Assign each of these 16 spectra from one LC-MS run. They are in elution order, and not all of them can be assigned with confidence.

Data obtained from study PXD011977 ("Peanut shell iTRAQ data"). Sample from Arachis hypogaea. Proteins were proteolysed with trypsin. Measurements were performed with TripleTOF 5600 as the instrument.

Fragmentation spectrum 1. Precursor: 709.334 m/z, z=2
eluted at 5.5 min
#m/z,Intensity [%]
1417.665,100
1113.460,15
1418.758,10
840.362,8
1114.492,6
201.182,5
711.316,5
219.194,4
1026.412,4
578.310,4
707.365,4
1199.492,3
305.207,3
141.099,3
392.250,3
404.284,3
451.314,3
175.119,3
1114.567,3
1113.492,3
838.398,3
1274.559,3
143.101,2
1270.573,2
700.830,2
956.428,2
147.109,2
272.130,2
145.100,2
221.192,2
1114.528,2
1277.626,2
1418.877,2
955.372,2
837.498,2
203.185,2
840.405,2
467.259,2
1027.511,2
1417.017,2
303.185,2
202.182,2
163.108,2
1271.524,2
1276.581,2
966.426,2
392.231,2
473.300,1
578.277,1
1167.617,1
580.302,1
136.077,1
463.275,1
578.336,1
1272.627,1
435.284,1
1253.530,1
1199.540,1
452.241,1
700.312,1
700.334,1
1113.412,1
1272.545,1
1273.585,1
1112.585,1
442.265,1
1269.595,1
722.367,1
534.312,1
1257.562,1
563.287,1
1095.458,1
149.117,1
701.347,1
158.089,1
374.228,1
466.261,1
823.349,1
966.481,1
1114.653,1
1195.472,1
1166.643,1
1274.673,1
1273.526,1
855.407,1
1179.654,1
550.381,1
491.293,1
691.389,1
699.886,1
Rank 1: [iTRAQ8plex]-SADEMQYNR, probability 0.60
Annotation:
mz,ion
136.077,immonium Y
158.089,y1-NH3+
175.119,y1+
392.250,b1+
435.284,a2+
463.275,b2+
578.310,b3+
700.334,precursor-H2O++
700.830,precursor-NH3++
707.365,b4+
711.316,y5+
823.349,y6-NH3+
838.398,b5+
840.362,y6+
1026.412,y8+
1417.665,precursor+

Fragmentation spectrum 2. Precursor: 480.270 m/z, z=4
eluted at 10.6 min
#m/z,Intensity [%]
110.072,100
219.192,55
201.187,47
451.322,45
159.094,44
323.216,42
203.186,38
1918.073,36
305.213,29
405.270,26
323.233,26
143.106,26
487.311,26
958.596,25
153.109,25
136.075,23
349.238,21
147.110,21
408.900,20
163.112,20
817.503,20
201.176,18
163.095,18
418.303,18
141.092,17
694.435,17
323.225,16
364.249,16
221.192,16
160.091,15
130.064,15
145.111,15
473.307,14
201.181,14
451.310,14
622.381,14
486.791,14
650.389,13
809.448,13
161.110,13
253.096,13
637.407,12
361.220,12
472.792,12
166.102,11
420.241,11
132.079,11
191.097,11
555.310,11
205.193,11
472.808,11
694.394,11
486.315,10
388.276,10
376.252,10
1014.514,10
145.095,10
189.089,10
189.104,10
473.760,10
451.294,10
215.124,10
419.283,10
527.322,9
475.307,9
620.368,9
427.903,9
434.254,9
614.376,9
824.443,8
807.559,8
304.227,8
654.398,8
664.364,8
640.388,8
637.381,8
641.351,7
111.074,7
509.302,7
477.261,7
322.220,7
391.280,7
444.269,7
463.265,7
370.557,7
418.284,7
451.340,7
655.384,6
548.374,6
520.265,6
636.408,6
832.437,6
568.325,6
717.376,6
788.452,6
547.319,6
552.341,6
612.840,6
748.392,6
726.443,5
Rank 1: not identified

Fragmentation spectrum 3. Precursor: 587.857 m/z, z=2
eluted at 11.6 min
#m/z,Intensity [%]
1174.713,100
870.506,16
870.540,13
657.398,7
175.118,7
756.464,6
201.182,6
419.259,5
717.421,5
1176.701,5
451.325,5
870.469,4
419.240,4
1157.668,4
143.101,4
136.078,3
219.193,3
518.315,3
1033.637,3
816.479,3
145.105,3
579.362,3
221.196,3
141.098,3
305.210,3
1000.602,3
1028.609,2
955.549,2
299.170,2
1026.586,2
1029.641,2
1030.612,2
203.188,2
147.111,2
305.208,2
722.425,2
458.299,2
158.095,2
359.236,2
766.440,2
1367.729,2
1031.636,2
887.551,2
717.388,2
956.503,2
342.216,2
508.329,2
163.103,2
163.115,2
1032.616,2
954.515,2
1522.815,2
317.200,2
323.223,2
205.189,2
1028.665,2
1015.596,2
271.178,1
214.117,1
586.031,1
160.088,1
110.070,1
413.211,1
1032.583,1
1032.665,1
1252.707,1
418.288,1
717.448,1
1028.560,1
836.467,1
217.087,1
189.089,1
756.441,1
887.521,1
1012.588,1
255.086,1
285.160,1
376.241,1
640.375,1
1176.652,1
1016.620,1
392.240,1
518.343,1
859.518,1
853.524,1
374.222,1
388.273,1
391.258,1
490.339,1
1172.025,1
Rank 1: [iTRAQ8plex]-NVAQVALR, probability 0.75
Annotation:
mz,ion
158.095,y1-NH3+
175.118,y1+
271.178,y2-NH3+
299.170,internal VAQ
305.210,intact tag
342.216,y3-NH3+
359.236,y3+
391.258,a1+
419.259,b1+
458.299,y4+
518.315,b2+
640.375,y6-NH3+
657.398,y6+
717.421,b4+
756.464,y7+
816.479,b5+
859.518,a6+
870.506,b6-NH3+
887.521,b6+
1000.602,b7+
1174.713,precursor+

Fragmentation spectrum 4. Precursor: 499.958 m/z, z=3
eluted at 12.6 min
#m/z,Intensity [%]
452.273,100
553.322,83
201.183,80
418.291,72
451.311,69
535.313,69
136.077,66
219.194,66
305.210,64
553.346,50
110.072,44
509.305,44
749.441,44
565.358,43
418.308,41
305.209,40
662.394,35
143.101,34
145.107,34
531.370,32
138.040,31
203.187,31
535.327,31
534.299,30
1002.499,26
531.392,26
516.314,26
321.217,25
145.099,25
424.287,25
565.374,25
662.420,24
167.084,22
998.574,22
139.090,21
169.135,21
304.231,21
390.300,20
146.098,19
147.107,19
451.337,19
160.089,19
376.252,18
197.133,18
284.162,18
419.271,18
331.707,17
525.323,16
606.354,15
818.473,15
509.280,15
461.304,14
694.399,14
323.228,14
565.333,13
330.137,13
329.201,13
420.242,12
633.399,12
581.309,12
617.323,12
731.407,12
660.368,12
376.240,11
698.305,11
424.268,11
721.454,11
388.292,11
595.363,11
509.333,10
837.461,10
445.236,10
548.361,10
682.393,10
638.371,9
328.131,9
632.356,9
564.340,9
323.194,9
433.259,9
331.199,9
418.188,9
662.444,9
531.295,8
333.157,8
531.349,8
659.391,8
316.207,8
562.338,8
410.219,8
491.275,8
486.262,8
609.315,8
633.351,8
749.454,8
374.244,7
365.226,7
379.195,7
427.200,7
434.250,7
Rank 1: [iTRAQ8plex]-FTPVSPNK[iTRAQ8plex], probability 0.80
Annotation:
mz,ion
305.210,intact tag
323.194,y3-NH3++
331.707,y3++
424.287,a1+
451.311,y1+
452.273,b1+
525.323,a2+
535.313,b2-H2O+
553.322,b2+
565.358,y2+
632.356,b3-H2O+
662.420,y3+
721.454,a4+
749.441,y4+
749.454,b4+
818.473,b5-H2O+

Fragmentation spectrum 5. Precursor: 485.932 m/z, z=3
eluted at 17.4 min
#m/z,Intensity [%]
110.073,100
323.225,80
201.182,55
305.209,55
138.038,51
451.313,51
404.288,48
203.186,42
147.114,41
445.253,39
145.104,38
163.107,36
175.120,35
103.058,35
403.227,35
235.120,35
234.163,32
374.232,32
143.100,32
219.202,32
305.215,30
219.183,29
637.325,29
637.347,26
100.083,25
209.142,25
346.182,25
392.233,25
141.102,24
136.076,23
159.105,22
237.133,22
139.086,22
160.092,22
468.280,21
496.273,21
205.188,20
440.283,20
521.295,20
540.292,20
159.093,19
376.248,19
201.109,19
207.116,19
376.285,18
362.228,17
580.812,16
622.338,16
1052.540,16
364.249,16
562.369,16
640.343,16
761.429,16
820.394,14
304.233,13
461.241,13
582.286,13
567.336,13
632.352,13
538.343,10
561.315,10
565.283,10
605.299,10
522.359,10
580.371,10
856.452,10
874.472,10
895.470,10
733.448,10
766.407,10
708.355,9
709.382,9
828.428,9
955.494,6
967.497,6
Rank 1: [iTRAQ8plex]-VPMELHVGNR, probability 0.60
Annotation:
mz,ion
110.073,immonium H
175.120,y1+
305.215,intact tag
346.182,y3+
376.285,a1+
404.288,b1+
445.253,y4+
565.283,y5-NH3+
632.352,b9-H2O++
761.429,b4+
955.494,y8+
1052.540,y9+

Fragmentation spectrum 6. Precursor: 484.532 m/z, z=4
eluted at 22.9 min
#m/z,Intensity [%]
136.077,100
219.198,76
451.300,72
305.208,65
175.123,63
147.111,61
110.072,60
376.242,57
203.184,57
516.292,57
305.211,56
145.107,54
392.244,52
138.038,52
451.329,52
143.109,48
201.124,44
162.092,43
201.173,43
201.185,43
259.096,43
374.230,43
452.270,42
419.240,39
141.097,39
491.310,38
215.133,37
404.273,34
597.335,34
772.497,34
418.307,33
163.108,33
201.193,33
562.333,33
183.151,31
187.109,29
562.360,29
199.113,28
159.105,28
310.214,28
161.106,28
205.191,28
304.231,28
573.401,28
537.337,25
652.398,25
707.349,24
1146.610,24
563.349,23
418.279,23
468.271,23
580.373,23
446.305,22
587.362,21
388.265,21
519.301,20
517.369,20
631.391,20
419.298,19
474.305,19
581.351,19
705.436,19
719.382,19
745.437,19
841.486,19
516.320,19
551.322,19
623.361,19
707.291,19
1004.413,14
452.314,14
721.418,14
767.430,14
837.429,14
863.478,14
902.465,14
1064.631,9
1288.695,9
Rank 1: [iTRAQ8plex]-SVAPLVLSPDSNK[iTRAQ8plex], probability 0.70
Annotation:
mz,ion
392.244,b1+
451.329,y1+
491.310,b2+
562.360,b3+
652.398,y3+
767.430,y4+
772.497,b5+
1146.610,y8-NH3+

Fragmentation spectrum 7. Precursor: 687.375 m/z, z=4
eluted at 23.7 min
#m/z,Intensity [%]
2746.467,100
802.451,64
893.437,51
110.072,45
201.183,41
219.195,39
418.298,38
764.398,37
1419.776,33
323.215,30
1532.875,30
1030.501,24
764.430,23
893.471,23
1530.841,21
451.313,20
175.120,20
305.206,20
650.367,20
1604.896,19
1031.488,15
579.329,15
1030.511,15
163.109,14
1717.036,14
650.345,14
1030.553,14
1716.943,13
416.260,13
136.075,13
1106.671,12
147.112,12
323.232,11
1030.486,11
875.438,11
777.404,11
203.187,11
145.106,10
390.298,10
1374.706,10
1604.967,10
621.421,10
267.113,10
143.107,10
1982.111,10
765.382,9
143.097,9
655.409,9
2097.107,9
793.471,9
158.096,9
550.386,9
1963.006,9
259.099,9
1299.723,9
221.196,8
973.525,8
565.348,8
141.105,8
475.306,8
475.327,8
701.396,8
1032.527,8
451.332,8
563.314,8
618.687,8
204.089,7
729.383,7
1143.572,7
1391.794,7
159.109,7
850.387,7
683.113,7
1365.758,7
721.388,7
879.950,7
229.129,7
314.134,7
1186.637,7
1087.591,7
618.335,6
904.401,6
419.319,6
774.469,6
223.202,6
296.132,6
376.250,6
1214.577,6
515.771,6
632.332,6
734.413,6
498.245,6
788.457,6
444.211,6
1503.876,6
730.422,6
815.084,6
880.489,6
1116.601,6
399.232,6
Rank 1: unassigned

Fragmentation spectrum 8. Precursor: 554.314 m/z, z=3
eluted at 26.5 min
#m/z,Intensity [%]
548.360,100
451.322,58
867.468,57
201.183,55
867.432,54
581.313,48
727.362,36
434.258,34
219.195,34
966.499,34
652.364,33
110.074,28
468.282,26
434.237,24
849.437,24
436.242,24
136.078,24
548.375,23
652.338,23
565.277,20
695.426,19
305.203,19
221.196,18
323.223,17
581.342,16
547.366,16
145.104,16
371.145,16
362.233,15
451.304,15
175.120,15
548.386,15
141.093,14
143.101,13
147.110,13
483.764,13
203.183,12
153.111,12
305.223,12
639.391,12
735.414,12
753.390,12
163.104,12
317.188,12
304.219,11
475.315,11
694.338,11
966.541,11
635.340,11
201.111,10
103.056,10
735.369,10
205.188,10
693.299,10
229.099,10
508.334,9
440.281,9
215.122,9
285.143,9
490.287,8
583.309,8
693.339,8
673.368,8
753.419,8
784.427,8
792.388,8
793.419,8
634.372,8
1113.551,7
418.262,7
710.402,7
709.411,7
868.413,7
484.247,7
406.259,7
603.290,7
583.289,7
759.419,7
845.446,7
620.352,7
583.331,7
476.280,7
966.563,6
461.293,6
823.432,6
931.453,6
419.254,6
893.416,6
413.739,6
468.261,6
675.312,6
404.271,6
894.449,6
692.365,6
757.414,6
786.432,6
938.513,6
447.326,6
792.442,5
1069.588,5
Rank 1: [iTRAQ8plex]-EFATNVFPK[iTRAQ8plex], probability 0.95
PTMs: an iTRAQ 8-plex tag on the N-terminus and an iTRAQ 8-plex tag on K9; Monoisotopic mass: 1659.9446 Da; Bond coverage: 8 of 8; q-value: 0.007
Annotation:
mz,ion
406.259,a1+
434.258,b1+
451.322,y1+
548.375,y2+
581.313,b2+
652.364,b3+
695.426,y3+
735.414,b4-H2O+
753.419,b4+
849.437,b5-H2O+
867.468,b5+
966.541,b6+

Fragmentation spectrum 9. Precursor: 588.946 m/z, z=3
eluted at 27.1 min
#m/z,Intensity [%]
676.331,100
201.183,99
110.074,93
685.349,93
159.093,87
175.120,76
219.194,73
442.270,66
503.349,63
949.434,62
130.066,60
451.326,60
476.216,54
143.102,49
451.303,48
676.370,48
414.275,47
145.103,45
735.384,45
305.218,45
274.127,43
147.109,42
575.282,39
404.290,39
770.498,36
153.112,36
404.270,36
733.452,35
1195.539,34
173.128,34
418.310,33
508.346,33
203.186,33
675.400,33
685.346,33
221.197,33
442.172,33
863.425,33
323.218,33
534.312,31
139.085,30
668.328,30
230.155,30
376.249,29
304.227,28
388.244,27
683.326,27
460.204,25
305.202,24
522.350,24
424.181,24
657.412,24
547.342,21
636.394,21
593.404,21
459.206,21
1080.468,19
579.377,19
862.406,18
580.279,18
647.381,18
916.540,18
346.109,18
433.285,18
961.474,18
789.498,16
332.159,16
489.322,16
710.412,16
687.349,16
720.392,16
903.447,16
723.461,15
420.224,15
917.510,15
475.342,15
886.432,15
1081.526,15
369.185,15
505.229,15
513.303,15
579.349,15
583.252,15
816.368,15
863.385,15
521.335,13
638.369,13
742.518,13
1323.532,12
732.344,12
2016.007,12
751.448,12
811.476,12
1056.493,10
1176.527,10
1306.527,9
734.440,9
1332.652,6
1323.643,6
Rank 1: [iTRAQ8plex]-HQDMSWTVWDR, probability 0.85
PTMs: an iTRAQ 8-plex tag on the N-terminus; Monoisotopic mass: 1763.8356 Da; Bond coverage: 9 of 10; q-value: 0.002
Annotation:
mz,ion
110.074,immonium H
159.093,immonium W
175.120,y1+
414.275,a1+
442.270,b1+
459.206,y3-NH3+
476.216,y3+
575.282,y4+
668.328,b3-NH3+
676.331,y5+
685.349,b3+
862.406,y6+
903.447,b5+
949.434,y7+
1080.468,y8+
1195.539,y9+
1306.527,y10-NH3+

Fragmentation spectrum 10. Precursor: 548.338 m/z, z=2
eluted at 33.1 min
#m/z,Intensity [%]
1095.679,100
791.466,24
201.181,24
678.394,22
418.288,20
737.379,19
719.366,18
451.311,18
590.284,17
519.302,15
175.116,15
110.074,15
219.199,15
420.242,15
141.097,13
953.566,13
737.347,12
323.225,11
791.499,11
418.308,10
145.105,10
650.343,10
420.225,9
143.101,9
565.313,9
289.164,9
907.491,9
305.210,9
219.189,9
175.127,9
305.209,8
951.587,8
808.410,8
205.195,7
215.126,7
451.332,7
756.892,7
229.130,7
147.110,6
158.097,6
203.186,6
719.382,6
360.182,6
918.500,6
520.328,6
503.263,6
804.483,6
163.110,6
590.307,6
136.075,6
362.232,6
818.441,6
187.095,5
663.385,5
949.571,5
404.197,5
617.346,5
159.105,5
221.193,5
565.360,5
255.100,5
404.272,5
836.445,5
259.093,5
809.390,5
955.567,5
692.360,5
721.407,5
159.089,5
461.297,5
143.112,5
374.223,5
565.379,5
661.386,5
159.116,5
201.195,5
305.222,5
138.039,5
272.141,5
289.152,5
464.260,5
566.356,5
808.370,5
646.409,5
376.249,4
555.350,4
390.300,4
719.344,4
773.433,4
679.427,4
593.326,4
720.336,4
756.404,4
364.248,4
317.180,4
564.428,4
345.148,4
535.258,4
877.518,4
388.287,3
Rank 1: [iTRAQ8plex]-ILTFAAR, probability 0.75
Annotation:
mz,ion
175.116,y1+
229.130,y2-NH3+
305.210,intact tag
390.300,a1+
464.260,y4+
565.313,y5+
678.394,y6+
1095.679,precursor+

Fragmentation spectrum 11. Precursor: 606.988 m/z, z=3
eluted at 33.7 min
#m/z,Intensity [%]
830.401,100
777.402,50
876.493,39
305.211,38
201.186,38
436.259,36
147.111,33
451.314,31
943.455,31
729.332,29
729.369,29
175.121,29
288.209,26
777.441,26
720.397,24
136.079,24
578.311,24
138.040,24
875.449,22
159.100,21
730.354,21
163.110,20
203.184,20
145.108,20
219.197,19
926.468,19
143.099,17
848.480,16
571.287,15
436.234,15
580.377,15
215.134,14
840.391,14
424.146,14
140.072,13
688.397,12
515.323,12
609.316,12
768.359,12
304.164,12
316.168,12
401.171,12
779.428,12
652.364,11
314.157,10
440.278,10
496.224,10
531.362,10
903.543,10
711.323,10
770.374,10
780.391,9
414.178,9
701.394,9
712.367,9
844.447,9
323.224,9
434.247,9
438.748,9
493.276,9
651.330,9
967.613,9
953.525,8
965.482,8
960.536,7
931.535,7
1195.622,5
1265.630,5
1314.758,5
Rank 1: [iTRAQ8plex]-GRSSSPNQLNAVER, probability 0.55
Annotation:
mz,ion
175.121,y1+
304.164,y2+
438.748,b6++
571.287,y5-NH3+
651.330,y12++
701.394,y6+
729.369,y13++
779.428,b5+
876.493,b6+
926.468,y8-NH3+

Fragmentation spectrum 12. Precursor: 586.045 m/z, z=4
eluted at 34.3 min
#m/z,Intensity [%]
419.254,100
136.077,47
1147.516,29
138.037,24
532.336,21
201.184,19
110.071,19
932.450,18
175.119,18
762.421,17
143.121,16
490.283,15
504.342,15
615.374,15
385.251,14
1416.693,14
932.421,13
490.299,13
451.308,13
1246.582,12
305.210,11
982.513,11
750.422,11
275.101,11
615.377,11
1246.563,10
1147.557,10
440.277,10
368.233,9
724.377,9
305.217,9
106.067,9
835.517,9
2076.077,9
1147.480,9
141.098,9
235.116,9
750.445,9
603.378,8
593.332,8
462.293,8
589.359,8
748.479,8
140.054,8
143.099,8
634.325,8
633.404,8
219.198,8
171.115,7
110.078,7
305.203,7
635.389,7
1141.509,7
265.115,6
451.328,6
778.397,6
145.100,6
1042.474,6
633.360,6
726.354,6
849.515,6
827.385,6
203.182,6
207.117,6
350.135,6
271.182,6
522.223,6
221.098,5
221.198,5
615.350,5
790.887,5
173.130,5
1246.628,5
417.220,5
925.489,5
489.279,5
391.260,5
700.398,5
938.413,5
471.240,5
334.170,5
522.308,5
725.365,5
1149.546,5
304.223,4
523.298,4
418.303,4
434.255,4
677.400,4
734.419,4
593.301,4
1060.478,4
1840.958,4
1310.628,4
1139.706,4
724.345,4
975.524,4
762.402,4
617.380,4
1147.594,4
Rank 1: [iTRAQ8plex]-LGGGGDMVQQDFAELVGTSR, probability 0.40
Annotation:
mz,ion
175.119,y1+
305.210,intact tag
418.303,b1+
504.342,a3+
532.336,b3+
589.359,b4+
615.350,y6-NH3+
725.365,y13++
790.887,y14++

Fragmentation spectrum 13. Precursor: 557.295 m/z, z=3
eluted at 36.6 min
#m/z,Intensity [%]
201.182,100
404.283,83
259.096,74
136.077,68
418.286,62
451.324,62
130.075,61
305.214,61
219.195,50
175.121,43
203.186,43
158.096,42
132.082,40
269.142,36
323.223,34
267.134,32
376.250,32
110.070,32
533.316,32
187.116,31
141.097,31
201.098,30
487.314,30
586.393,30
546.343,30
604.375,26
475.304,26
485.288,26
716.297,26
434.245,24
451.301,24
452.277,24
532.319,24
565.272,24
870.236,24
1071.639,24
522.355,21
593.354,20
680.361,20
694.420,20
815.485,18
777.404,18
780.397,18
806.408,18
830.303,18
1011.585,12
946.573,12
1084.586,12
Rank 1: none found

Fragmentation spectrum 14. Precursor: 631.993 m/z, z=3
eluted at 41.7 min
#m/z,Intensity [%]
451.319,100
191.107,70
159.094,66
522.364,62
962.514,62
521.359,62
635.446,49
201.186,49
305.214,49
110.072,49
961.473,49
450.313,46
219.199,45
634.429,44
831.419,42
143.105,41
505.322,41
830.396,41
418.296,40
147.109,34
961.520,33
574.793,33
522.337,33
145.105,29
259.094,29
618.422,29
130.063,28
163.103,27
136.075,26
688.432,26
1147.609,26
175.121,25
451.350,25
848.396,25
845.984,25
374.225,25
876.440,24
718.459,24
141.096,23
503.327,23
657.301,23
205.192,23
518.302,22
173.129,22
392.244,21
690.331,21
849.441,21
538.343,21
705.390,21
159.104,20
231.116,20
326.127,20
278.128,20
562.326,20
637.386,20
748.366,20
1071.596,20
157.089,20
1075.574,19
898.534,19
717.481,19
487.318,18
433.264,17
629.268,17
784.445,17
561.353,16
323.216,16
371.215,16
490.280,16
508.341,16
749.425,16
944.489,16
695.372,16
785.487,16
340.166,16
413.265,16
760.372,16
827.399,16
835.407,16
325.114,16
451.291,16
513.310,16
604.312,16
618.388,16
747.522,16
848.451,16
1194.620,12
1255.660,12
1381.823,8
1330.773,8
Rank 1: unassigned

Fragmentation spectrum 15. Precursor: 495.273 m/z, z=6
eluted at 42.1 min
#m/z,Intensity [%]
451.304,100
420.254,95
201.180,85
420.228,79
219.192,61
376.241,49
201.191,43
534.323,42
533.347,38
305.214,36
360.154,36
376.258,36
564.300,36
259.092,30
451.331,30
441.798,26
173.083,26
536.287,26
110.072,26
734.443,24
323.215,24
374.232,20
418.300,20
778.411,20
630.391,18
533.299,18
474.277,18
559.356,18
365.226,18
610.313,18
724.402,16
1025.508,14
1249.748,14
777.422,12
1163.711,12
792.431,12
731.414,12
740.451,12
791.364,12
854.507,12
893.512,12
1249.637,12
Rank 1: unidentified

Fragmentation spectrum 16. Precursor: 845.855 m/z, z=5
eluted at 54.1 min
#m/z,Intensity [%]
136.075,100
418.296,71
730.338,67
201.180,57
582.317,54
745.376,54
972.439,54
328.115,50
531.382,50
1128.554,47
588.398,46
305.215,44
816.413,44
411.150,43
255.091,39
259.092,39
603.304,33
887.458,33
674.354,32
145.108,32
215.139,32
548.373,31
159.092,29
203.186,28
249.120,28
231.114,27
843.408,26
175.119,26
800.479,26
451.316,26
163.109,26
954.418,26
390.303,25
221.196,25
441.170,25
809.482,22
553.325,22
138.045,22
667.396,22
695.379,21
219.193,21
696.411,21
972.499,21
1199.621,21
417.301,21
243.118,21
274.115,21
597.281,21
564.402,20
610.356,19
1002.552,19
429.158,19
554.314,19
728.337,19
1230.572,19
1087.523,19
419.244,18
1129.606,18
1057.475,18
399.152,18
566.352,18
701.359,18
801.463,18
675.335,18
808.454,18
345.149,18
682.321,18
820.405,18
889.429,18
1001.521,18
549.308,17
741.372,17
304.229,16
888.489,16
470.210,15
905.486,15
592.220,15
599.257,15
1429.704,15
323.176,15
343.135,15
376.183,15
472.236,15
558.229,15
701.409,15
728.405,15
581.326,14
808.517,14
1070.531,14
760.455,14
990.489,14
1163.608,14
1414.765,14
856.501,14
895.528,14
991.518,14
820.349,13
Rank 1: [iTRAQ8plex]-GGYIISDNSSGNK[iTRAQ8plex]PDVILIGTGSELEIAAAAGEEIR, probability 0.45 or [iTRAQ8plex]-GGYIISDNSSGNK[iTRAQ8plex]PDVILIGTGSELEIAAAAGEELR, probability 0.45
Annotation for the first candidate:
mz,ion
136.075,immonium Y
175.119,y1+
554.314,a3+
582.317,b3+
603.304,y5+
674.354,y6+
745.376,y7+
816.413,y8+
887.458,y9+
895.528,b6+
991.518,b14-NH3++
1129.606,y11+
1163.608,b17++